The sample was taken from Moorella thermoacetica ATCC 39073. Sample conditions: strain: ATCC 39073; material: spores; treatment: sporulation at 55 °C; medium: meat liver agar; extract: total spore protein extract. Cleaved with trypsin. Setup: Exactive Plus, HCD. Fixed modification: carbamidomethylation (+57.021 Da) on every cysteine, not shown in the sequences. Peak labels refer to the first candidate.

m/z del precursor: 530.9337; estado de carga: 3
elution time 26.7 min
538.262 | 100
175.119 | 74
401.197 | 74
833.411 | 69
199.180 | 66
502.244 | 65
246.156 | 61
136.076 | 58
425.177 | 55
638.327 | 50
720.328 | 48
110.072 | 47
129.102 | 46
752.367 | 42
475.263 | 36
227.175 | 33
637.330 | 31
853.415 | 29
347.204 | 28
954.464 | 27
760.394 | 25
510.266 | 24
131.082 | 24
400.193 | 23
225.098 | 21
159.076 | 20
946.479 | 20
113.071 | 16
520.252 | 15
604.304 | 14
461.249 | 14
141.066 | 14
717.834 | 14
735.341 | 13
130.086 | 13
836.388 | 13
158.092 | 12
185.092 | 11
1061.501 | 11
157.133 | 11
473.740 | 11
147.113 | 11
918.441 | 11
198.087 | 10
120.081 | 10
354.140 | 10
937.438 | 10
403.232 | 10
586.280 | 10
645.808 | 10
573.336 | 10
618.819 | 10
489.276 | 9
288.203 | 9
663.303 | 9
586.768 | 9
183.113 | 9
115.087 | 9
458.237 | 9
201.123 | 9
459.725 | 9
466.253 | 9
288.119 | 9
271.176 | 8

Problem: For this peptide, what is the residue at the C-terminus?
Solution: R (arginine).

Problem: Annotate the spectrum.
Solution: 175.119: y_1 | 246.156: y_2 | 347.204: y_3 | 475.263: y_4 | 638.327: y_5 | 752.367: y_6 | 853.415: y_7 | 954.464: y_8 | 225.098: b_2 | 354.140: b_3 | 425.177: b_4 | 538.262: b_5 | 637.330: b_6 | 158.092: y_1-NH3 | 458.237: y_4-NH3 | 735.341: y_6-NH3 | 836.388: y_7-NH3 | 937.438: y_8-NH3 | 520.252: b_5-H2O | 510.266: a_5 | 183.113: int. VT-H2O | 201.123: int. VT | 288.119: int. SEA | 110.072: H immonium | 136.076: Y immonium

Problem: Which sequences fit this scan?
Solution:
* HSEAIVTTNYQTAR, 0.99
Probably mixed in: GTGSTQDWGVDKDAR/3 at m/z 531.58, with 159.076: b_2 | 489.276: y_4 | 604.304: y_5 | 760.394: y_7 | 946.479: y_8 | 1061.501: y_9